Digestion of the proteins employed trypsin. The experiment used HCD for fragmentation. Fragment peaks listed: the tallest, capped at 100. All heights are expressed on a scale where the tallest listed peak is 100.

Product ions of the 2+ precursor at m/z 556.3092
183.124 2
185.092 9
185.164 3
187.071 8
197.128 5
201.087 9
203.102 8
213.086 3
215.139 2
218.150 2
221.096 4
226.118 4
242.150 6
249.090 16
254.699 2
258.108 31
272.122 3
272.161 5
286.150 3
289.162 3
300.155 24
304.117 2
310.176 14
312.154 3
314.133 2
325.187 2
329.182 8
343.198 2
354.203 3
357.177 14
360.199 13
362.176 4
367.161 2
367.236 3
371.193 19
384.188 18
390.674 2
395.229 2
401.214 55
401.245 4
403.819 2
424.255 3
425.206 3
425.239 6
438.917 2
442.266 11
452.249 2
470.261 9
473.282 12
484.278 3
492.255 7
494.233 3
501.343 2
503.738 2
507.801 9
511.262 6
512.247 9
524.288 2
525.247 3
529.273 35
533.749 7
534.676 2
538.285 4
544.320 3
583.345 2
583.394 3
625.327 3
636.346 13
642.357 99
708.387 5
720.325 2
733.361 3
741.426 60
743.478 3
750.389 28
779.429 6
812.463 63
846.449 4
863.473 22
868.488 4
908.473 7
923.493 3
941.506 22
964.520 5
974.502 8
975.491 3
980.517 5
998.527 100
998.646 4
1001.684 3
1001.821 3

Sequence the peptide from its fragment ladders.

The 2+ precursor at m/z 556.3092 corresponds to a neutral mass of 1110.604 Da.

Start at 19.018 (water plus a proton) and follow the y series from the C-terminus:
y ion 401.214: +382.196 = a gap, not read here
y ion 529.273: +128.059 = Q
y ion 642.357: +113.084 = L/I
y ion 741.426: +99.069 = V
y ion 812.463: +71.037 = A
y ion 941.506: +129.043 = E
y ion 998.527: +57.021 = G
Intact peptide (MH+) less the final y ion: 113.08 = L/I

b-ion ladder, read starting at the N-terminus, from a single proton (1.007):
b ion 300.155: +299.148 = a gap, perhaps L/I + W
b ion 371.193: +71.038 = A
b ion 470.261: +99.068 = V
b ion 583.345: +113.084 = L/I

Sequence with mass gaps: LGEAVLQ[382.196 Da]. Mass does not tell L from I, so L stands for either.

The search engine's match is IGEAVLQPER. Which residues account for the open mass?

Gap 382.196 -> PER (382.196)
Whole peptide: calculated 1110.603 Da, measured 1110.604.

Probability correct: 99%
Annotation: 401.214 y3 | 529.273 y4 | 642.357 y5 | 741.426 y6 | 812.463 y7 | 941.506 y8 | 998.527 y9 | 300.155 b3 | 371.193 b4 | 470.261 b5 | 583.345 b6 | 286.150 y2-18 | 384.188 y3-17 | 511.262 y4-18 | 512.247 y4-17 | 625.327 y5-17 | 923.493 y8-18 | 980.517 y9-18 | 452.249 b5-18 | 272.161 a3 | 343.198 a4 | 442.266 a5 | 187.071 int GE | 201.087 int EA | 226.118 int QP | 242.150 int LQ | 258.108 int GEA | 357.177 int GEAV
Probably mixed in: TTEAAVLDYK, charge 2, m/z 555.79; its peaks: 203.102 b2 | 310.176 y2 | 425.206 y3 | 538.285 y4 | 779.429 y7 | 908.473 y8